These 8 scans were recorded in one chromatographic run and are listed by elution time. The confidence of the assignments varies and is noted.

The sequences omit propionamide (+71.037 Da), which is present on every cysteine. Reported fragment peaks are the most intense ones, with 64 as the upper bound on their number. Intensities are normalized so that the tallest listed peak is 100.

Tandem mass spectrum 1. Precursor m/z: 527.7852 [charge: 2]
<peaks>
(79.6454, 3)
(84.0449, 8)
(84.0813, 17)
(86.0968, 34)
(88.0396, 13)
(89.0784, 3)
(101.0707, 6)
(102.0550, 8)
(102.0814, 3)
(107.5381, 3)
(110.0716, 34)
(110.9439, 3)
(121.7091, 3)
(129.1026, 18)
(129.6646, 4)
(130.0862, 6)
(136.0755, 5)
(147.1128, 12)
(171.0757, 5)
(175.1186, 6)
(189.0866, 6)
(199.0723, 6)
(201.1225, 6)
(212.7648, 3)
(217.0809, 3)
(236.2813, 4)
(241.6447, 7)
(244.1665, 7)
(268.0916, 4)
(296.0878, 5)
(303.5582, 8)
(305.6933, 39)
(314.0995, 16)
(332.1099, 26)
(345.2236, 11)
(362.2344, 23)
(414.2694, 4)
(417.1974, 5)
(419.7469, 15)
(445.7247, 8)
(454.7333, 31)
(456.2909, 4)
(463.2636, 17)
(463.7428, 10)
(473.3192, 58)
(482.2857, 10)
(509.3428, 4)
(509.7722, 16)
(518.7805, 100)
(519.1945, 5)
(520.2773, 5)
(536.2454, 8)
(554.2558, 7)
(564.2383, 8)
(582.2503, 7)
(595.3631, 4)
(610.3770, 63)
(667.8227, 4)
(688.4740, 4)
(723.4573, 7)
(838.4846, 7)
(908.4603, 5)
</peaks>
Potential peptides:
1. ESDIHGLRK (prob. 99%)
Mods: none
Chemical formula: C44H75N15O15
Monoisotopic mass: 1053.5567 Da
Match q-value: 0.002
Order taken from the database: G6-R8
Labelled peaks:
<peaks>
(79.6454, 3) = none
(84.0449, 8) = Imm-E-H2O
(84.0813, 17) = Imm-K-NH3
(86.0968, 34) = Imm-L/I
(88.0396, 13) = Imm-D
(89.0784, 3) = none
(101.0707, 6) = none
(102.0550, 8) = a1
(102.0814, 3) = none
(107.5381, 3) = none
(110.0716, 34) = Imm-H
(110.9439, 3) = none
(121.7091, 3) = none
(129.1026, 18) = y1-H2O
(129.6646, 4) = none
(130.0862, 6) = y1-NH3
(136.0755, 5) = none
(147.1128, 12) = y1
(171.0757, 5) = none
(175.1186, 6) = none
(189.0866, 6) = a2
(199.0723, 6) = b2-H2O
(201.1225, 6) = none
(212.7648, 3) = none
(217.0809, 3) = b2
(236.2813, 4) = none
(241.6447, 7) = none
(244.1665, 7) = none
(268.0916, 4) = none
(296.0878, 5) = none
(303.5582, 8) = none
(305.6933, 39) = y5(2+)
(314.0995, 16) = b3-H2O
(332.1099, 26) = b3
(345.2236, 11) = none
(362.2344, 23) = y6(2+)
(414.2694, 4) = none
(417.1974, 5) = none
(419.7469, 15) = y7(2+)
(445.7247, 8) = b8-H2O(2+)
(454.7333, 31) = b8(2+)
(456.2909, 4) = y4-NH3
(463.2636, 17) = y8(2+)
(463.7428, 10) = none
(473.3192, 58) = y4
(482.2857, 10) = none
(509.3428, 4) = none
(509.7722, 16) = none
(518.7805, 100) = precursor-H2O(2+)
(519.1945, 5) = none
(520.2773, 5) = none
(536.2454, 8) = none
(554.2558, 7) = a5
(564.2383, 8) = b5-H2O
(582.2503, 7) = b5
(595.3631, 4) = none
(610.3770, 63) = y5
(667.8227, 4) = none
(688.4740, 4) = none
(723.4573, 7) = y6
(838.4846, 7) = y7
(908.4603, 5) = b8
</peaks>

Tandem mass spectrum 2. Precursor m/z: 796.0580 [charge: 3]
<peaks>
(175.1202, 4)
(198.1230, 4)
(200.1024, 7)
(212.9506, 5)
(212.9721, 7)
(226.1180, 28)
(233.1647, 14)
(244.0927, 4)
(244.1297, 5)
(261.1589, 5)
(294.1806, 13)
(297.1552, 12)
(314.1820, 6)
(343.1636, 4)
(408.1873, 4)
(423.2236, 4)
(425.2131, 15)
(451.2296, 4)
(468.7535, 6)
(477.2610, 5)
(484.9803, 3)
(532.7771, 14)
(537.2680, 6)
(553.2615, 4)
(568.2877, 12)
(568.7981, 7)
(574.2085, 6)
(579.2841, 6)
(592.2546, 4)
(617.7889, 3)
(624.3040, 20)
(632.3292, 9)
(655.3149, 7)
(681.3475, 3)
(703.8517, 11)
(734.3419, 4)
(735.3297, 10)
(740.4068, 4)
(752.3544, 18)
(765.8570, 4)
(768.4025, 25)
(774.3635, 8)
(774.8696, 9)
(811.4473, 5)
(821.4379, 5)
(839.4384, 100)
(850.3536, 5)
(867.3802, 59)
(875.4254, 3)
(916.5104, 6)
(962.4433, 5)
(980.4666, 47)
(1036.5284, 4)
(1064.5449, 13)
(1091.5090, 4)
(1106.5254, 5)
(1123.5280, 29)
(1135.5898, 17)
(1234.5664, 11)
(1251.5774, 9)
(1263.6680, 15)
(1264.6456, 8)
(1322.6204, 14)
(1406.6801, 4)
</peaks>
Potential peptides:
1. FLQEHLAPQAQE(+14.02)IDQSNEFK (prob. 90%)
Mods: methylation on E12
Chemical formula: C106H160N28O35
Monoisotopic mass: 2385.1601 Da
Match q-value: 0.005
Order taken from the database: F1-L2, Q3-H5, F19-K20
Labelled peaks:
<peaks>
(175.1202, 4) = none
(198.1230, 4) = int. PQ-CO
(200.1024, 7) = int. QA
(212.9506, 5) = none
(212.9721, 7) = none
(226.1180, 28) = int. PQ
(233.1647, 14) = a2
(244.0927, 4) = int. DQ
(244.1297, 5) = none
(261.1589, 5) = b2
(294.1806, 13) = y2
(297.1552, 12) = int. APQ
(314.1820, 6) = none
(343.1636, 4) = none
(408.1873, 4) = none
(423.2236, 4) = y3
(425.2131, 15) = int. PQAQ
(451.2296, 4) = int. EHLA
(468.7535, 6) = b8(2+)
(477.2610, 5) = none
(484.9803, 3) = none
(532.7771, 14) = b9(2+)
(537.2680, 6) = y4
(553.2615, 4) = y9-H2O(2+)
(568.2877, 12) = b10(2+)
(568.7981, 7) = none
(574.2085, 6) = none
(579.2841, 6) = none
(592.2546, 4) = none
(617.7889, 3) = y10-NH3(2+)
(624.3040, 20) = y5
(632.3292, 9) = b11(2+)
(655.3149, 7) = b5
(681.3475, 3) = none
(703.8517, 11) = b12(2+)
(734.3419, 4) = y6-H2O
(735.3297, 10) = y6-NH3
(740.4068, 4) = a6
(752.3544, 18) = y6
(765.8570, 4) = y13-NH3(2+)
(768.4025, 25) = b6
(774.3635, 8) = y13(2+)
(774.8696, 9) = y13(2+)+i
(811.4473, 5) = a7
(821.4379, 5) = b7-H2O
(839.4384, 100) = b7
(850.3536, 5) = y7-NH3
(867.3802, 59) = y7
(875.4254, 3) = none
(916.5104, 6) = none
(962.4433, 5) = y8-H2O
(980.4666, 47) = y8
(1036.5284, 4) = none
(1064.5449, 13) = b9
(1091.5090, 4) = none
(1106.5254, 5) = none
(1123.5280, 29) = y9
(1135.5898, 17) = b10
(1234.5664, 11) = y10-NH3
(1251.5774, 9) = y10
(1263.6680, 15) = b11
(1264.6456, 8) = none
(1322.6204, 14) = y11
(1406.6801, 4) = b12
</peaks>

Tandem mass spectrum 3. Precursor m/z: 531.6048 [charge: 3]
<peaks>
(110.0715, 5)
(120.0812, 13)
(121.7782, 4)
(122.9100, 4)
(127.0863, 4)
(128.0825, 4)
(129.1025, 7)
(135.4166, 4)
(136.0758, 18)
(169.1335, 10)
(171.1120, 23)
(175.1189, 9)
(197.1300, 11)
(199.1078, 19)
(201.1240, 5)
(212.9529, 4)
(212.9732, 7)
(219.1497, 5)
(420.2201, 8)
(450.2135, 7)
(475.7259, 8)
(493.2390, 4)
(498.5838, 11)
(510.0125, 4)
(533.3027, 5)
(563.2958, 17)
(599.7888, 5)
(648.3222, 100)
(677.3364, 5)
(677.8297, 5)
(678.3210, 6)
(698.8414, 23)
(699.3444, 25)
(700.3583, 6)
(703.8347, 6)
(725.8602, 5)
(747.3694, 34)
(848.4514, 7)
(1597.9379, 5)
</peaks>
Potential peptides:
1. VPTPNVSVVDLTCR + a sodium ion in place of a proton (+21.982 Da) (site open) (prob. 90%)
Labelled peaks:
<peaks>
(110.0715, 5) = none
(120.0812, 13) = none
(121.7782, 4) = none
(122.9100, 4) = none
(127.0863, 4) = none
(128.0825, 4) = none
(129.1025, 7) = none
(135.4166, 4) = none
(136.0758, 18) = none
(169.1335, 10) = a2
(171.1120, 23) = int. PT-CO
(175.1189, 9) = y1
(197.1300, 11) = b2
(199.1078, 19) = int. PT
(201.1240, 5) = none
(212.9529, 4) = none
(212.9732, 7) = none
(219.1497, 5) = none
(420.2201, 8) = none
(450.2135, 7) = y3
(475.7259, 8) = none
(493.2390, 4) = y8(2+)
(498.5838, 11) = y13(3+)
(510.0125, 4) = none
(533.3027, 5) = none
(563.2958, 17) = y4
(599.7888, 5) = y10(2+)
(648.3222, 100) = y11(2+)
(677.3364, 5) = none
(677.8297, 5) = none
(678.3210, 6) = none
(698.8414, 23) = y12(2+)
(699.3444, 25) = y12(2+)+i
(700.3583, 6) = none
(703.8347, 6) = none
(725.8602, 5) = none
(747.3694, 34) = y13(2+)
(848.4514, 7) = none
(1597.9379, 5) = none
</peaks>

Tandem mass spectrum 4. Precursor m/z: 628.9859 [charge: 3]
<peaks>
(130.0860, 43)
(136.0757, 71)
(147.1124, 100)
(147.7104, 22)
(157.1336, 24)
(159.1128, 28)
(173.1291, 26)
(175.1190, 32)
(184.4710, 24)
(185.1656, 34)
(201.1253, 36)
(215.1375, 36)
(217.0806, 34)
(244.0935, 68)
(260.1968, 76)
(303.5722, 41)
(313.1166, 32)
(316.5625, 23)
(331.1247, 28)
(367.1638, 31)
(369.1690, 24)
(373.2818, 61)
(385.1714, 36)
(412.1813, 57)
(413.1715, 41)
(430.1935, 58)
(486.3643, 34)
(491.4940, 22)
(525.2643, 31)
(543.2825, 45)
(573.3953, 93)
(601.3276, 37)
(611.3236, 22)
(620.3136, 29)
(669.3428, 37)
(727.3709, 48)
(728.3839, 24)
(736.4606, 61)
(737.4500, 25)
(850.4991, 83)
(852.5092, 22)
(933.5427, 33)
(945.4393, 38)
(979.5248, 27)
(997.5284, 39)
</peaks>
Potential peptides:
1. QDSVITDQM(+15.99)NYSLLLK picked at isotope +1 (prob. 99%)
Mods: oxidation on M9
Chemical formula: C81H134N20O29S
Monoisotopic mass: 1882.9346 Da
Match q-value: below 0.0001
Order taken from the database: Q1-D2, T6-Q8
Labelled peaks:
<peaks>
(130.0860, 43) = y1-NH3
(136.0757, 71) = Imm-Y
(147.1124, 100) = y1
(147.7104, 22) = none
(157.1336, 24) = none
(159.1128, 28) = none
(173.1291, 26) = int. SL-CO
(175.1190, 32) = none
(184.4710, 24) = none
(185.1656, 34) = none
(201.1253, 36) = int. SL
(215.1375, 36) = int. IT
(217.0806, 34) = int. TD
(244.0935, 68) = b2
(260.1968, 76) = y2
(303.5722, 41) = none
(313.1166, 32) = b3-H2O
(316.5625, 23) = none
(331.1247, 28) = b3
(367.1638, 31) = none
(369.1690, 24) = none
(373.2818, 61) = y3
(385.1714, 36) = none
(412.1813, 57) = b4-H2O
(413.1715, 41) = b4-NH3
(430.1935, 58) = b4
(486.3643, 34) = y4
(491.4940, 22) = none
(525.2643, 31) = b5-H2O
(543.2825, 45) = b5
(573.3953, 93) = y5
(601.3276, 37) = none
(611.3236, 22) = none
(620.3136, 29) = none
(669.3428, 37) = none
(727.3709, 48) = none
(728.3839, 24) = none
(736.4606, 61) = y6
(737.4500, 25) = none
(850.4991, 83) = y7
(852.5092, 22) = none
(933.5427, 33) = y8-CH4SO
(945.4393, 38) = none
(979.5248, 27) = y8-H2O
(997.5284, 39) = y8
</peaks>

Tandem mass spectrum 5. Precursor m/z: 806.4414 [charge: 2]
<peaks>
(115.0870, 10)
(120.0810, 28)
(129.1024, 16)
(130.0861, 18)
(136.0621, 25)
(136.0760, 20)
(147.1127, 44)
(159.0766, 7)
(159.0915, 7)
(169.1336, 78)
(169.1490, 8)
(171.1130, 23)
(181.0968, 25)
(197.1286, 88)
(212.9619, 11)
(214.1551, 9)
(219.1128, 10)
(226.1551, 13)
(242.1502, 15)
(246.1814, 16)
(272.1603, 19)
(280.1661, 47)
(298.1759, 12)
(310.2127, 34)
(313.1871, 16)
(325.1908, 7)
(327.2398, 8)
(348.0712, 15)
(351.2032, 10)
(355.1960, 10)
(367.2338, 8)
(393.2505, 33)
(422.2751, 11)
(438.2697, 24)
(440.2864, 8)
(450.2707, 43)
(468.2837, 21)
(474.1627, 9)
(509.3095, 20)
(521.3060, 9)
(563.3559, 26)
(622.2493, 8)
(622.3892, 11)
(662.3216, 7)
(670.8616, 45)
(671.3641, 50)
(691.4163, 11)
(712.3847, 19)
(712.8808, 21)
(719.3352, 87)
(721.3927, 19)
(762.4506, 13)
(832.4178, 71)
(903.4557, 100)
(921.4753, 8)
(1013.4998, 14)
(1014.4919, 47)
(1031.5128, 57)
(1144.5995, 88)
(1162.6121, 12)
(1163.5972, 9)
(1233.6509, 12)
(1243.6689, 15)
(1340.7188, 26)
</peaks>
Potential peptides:
1. LGTPVLQALGD(-18.01)GDFVK (prob. 45%)
2. LGTPVLQALGDGD(-18.01)FVK (prob. 40%)
Labelled peaks (top candidate):
<peaks>
(115.0870, 10) = none
(120.0810, 28) = Imm-F
(129.1024, 16) = y1-H2O
(130.0861, 18) = y1-NH3
(136.0621, 25) = none
(136.0760, 20) = none
(147.1127, 44) = y1
(159.0766, 7) = int. GT
(159.0915, 7) = none
(169.1336, 78) = int. PV-CO
(169.1490, 8) = none
(171.1130, 23) = b2
(181.0968, 25) = none
(197.1286, 88) = int. PV
(212.9619, 11) = none
(214.1551, 9) = int. LQ-CO
(219.1128, 10) = none
(226.1551, 13) = none
(242.1502, 15) = int. LQ
(246.1814, 16) = y2
(272.1603, 19) = b3
(280.1661, 47) = int. TPV-H2O
(298.1759, 12) = int. TPV
(310.2127, 34) = int. PVL
(313.1871, 16) = int. LQA
(325.1908, 7) = none
(327.2398, 8) = none
(348.0712, 15) = none
(351.2032, 10) = b4-H2O
(355.1960, 10) = int. GTPV
(367.2338, 8) = none
(393.2505, 33) = y3
(422.2751, 11) = none
(438.2697, 24) = int. PVLQ
(440.2864, 8) = a5
(450.2707, 43) = b5-H2O
(468.2837, 21) = b5
(474.1627, 9) = none
(509.3095, 20) = int. PVLQA
(521.3060, 9) = none
(563.3559, 26) = b6-H2O
(622.2493, 8) = none
(622.3892, 11) = int. PVLQAL
(662.3216, 7) = none
(670.8616, 45) = y13(2+)
(671.3641, 50) = y13(2+)+i
(691.4163, 11) = b7-H2O
(712.3847, 19) = y14-H2O(2+)
(712.8808, 21) = y14-NH3(2+)
(719.3352, 87) = y7
(721.3927, 19) = y14(2+)
(762.4506, 13) = b8-H2O
(832.4178, 71) = y8
(903.4557, 100) = y9
(921.4753, 8) = none
(1013.4998, 14) = y10-H2O
(1014.4919, 47) = y10-NH3
(1031.5128, 57) = y10
(1144.5995, 88) = y11
(1162.6121, 12) = none
(1163.5972, 9) = none
(1233.6509, 12) = none
(1243.6689, 15) = y12
(1340.7188, 26) = y13
</peaks>

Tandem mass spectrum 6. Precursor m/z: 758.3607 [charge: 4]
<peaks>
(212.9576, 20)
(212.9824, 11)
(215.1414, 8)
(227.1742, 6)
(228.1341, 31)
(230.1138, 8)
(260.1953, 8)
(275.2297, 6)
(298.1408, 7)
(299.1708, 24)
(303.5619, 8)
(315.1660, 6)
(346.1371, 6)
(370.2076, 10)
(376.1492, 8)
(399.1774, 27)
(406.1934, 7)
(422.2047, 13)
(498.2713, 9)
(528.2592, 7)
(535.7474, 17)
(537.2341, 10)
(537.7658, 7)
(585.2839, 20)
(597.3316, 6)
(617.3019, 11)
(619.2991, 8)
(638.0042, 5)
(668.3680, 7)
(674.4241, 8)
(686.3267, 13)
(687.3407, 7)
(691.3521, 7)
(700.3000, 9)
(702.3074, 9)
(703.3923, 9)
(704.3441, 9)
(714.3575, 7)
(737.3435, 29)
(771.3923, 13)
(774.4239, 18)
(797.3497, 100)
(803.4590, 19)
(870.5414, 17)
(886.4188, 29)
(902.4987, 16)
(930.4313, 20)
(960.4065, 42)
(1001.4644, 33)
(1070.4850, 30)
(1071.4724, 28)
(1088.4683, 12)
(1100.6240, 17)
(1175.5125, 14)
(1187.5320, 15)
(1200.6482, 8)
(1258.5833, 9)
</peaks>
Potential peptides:
1. YPGWLSPEACVQAVQAAVQYPYDMGSK picked at isotope +1 (prob. 98%)
Mods: only the fixed ones
Chemical formula: C137H201N33O41S2
Monoisotopic mass: 3028.4099 Da
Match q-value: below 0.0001
Order taken from the database: Y1-L5, P7-E8, V11-A16, M24-K27
Labelled peaks:
<peaks>
(212.9576, 20) = none
(212.9824, 11) = none
(215.1414, 8) = none
(227.1742, 6) = none
(228.1341, 31) = none
(230.1138, 8) = none
(260.1953, 8) = none
(275.2297, 6) = none
(298.1408, 7) = int. PEA
(299.1708, 24) = int. VQA
(303.5619, 8) = none
(315.1660, 6) = none
(346.1371, 6) = none
(370.2076, 10) = int. AVQA
(376.1492, 8) = int. PYD
(399.1774, 27) = y7(2+)
(406.1934, 7) = none
(422.2047, 13) = y4
(498.2713, 9) = none
(528.2592, 7) = none
(535.7474, 17) = none
(537.2341, 10) = y5
(537.7658, 7) = none
(585.2839, 20) = none
(597.3316, 6) = none
(617.3019, 11) = b5
(619.2991, 8) = none
(638.0042, 5) = none
(668.3680, 7) = none
(674.4241, 8) = none
(686.3267, 13) = b6-H2O
(687.3407, 7) = none
(691.3521, 7) = none
(700.3000, 9) = y6
(702.3074, 9) = none
(703.3923, 9) = none
(704.3441, 9) = b6
(714.3575, 7) = none
(737.3435, 29) = none
(771.3923, 13) = none
(774.4239, 18) = none
(797.3497, 100) = y7
(803.4590, 19) = none
(870.5414, 17) = none
(886.4188, 29) = none
(902.4987, 16) = none
(930.4313, 20) = b8
(960.4065, 42) = y8
(1001.4644, 33) = b9
(1070.4850, 30) = none
(1071.4724, 28) = none
(1088.4683, 12) = y9
(1100.6240, 17) = none
(1175.5125, 14) = b10
(1187.5320, 15) = y10
(1200.6482, 8) = none
(1258.5833, 9) = y11
</peaks>

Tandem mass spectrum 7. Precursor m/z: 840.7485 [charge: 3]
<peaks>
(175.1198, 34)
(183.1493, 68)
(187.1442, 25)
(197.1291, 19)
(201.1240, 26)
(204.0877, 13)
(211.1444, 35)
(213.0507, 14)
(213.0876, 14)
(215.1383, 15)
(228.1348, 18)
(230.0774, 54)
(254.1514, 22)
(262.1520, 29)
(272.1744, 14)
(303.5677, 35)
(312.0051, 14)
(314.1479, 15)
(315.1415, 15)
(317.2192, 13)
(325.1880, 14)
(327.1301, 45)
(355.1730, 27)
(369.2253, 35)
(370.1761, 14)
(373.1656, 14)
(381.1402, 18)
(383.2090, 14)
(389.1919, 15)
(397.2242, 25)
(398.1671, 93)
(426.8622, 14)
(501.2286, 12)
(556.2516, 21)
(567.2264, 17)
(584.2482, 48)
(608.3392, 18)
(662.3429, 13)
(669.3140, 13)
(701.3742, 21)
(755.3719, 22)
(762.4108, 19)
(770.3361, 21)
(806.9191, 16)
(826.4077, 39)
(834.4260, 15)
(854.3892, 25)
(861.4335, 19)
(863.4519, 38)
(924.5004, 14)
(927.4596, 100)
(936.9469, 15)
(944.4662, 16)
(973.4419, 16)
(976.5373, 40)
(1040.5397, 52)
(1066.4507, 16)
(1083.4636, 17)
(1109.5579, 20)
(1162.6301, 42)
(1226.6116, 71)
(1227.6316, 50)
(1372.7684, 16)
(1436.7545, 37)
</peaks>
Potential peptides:
1. DNPAWWQGQPIWLTAM(+15.99)YQGLK picked at isotope +1 (prob. 99%)
Mods: oxidation on M16
Chemical formula: C118H167N29O31S
Monoisotopic mass: 2518.2104 Da
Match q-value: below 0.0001
Order taken from the database: D1-N2, Q7-Q9, P10-I11, Y17-Q18, G19-K21
Labelled peaks:
<peaks>
(175.1198, 34) = none
(183.1493, 68) = int. PI-CO
(187.1442, 25) = int. LT-CO
(197.1291, 19) = int. LT-H2O
(201.1240, 26) = none
(204.0877, 13) = none
(211.1444, 35) = int. PI
(213.0507, 14) = b2-NH3
(213.0876, 14) = none
(215.1383, 15) = int. LT
(228.1348, 18) = none
(230.0774, 54) = b2
(254.1514, 22) = none
(262.1520, 29) = none
(272.1744, 14) = none
(303.5677, 35) = none
(312.0051, 14) = none
(314.1479, 15) = int. QGQ
(315.1415, 15) = none
(317.2192, 13) = y3
(325.1880, 14) = none
(327.1301, 45) = b3
(355.1730, 27) = none
(369.2253, 35) = none
(370.1761, 14) = none
(373.1656, 14) = int. WW
(381.1402, 18) = b4-NH3
(383.2090, 14) = none
(389.1919, 15) = none
(397.2242, 25) = int. PIW
(398.1671, 93) = b4
(426.8622, 14) = none
(501.2286, 12) = none
(556.2516, 21) = a5
(567.2264, 17) = b5-NH3
(584.2482, 48) = b5
(608.3392, 18) = y5
(662.3429, 13) = none
(669.3140, 13) = int. PAWWQ
(701.3742, 21) = none
(755.3719, 22) = y6
(762.4108, 19) = y7-CH4SO
(770.3361, 21) = b6
(806.9191, 16) = none
(826.4077, 39) = y7
(834.4260, 15) = none
(854.3892, 25) = none
(861.4335, 19) = none
(863.4519, 38) = none
(924.5004, 14) = none
(927.4596, 100) = y8
(936.9469, 15) = none
(944.4662, 16) = none
(973.4419, 16) = none
(976.5373, 40) = none
(1040.5397, 52) = y9
(1066.4507, 16) = b9-NH3
(1083.4636, 17) = b9
(1109.5579, 20) = none
(1162.6301, 42) = y10-CH4SO
(1226.6116, 71) = y10
(1227.6316, 50) = none
(1372.7684, 16) = y12-CH4SO
(1436.7545, 37) = y12
</peaks>

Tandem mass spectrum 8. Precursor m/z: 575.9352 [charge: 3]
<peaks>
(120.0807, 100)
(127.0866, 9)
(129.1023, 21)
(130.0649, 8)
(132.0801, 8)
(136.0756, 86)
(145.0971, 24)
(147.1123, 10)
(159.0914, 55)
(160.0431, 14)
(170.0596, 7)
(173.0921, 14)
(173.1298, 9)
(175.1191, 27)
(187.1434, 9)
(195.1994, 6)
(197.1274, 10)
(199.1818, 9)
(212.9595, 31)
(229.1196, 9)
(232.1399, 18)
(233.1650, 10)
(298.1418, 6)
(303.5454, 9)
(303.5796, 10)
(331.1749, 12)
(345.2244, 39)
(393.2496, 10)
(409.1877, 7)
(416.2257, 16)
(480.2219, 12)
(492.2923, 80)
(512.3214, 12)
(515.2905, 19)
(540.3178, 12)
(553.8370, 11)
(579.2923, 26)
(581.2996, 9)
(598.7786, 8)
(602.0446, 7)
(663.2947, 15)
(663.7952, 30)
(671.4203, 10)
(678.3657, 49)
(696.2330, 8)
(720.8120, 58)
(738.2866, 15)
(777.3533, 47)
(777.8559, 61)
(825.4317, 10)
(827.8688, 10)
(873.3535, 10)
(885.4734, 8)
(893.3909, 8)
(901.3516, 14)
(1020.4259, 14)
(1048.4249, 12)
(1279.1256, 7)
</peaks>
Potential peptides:
1. ATIDEEGYFWFLGR, carrying a sodium ion in place of a proton (+21.982 Da) at an undetermined site (prob. 90%)
Labelled peaks:
<peaks>
(120.0807, 100) = Imm-F
(127.0866, 9) = none
(129.1023, 21) = none
(130.0649, 8) = none
(132.0801, 8) = none
(136.0756, 86) = Imm-Y
(145.0971, 24) = a2
(147.1123, 10) = none
(159.0914, 55) = Imm-W
(160.0431, 14) = none
(170.0596, 7) = none
(173.0921, 14) = b2
(173.1298, 9) = none
(175.1191, 27) = y1
(187.1434, 9) = none
(195.1994, 6) = none
(197.1274, 10) = none
(199.1818, 9) = none
(212.9595, 31) = none
(229.1196, 9) = int. ID
(232.1399, 18) = y2
(233.1650, 10) = none
(298.1418, 6) = none
(303.5454, 9) = none
(303.5796, 10) = none
(331.1749, 12) = y5-NH3(2+)
(345.2244, 39) = y3
(393.2496, 10) = none
(409.1877, 7) = none
(416.2257, 16) = none
(480.2219, 12) = none
(492.2923, 80) = y4
(512.3214, 12) = none
(515.2905, 19) = none
(540.3178, 12) = none
(553.8370, 11) = none
(579.2923, 26) = none
(581.2996, 9) = none
(598.7786, 8) = y9(2+)
(602.0446, 7) = none
(663.2947, 15) = y10(2+)
(663.7952, 30) = none
(671.4203, 10) = none
(678.3657, 49) = y5
(696.2330, 8) = none
(720.8120, 58) = y11(2+)
(738.2866, 15) = b7
(777.3533, 47) = y12(2+)
(777.8559, 61) = y12(2+)+i
(825.4317, 10) = y6
(827.8688, 10) = y13(2+)
(873.3535, 10) = a8
(885.4734, 8) = none
(893.3909, 8) = none
(901.3516, 14) = b8
(1020.4259, 14) = a9
(1048.4249, 12) = b9
(1279.1256, 7) = none
</peaks>

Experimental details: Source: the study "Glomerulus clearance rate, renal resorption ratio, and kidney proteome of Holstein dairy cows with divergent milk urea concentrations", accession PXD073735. Origin (species): Bos taurus. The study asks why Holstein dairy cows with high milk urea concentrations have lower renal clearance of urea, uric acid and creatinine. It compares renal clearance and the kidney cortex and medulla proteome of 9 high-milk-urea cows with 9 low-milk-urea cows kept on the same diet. Sample conditions: strain: German Holstein; material: kidney cortex and medulla; medium: total mixed ration, 15% crude protein. The proteins underwent trypsin digestion. Recorded on Q Exactive HF.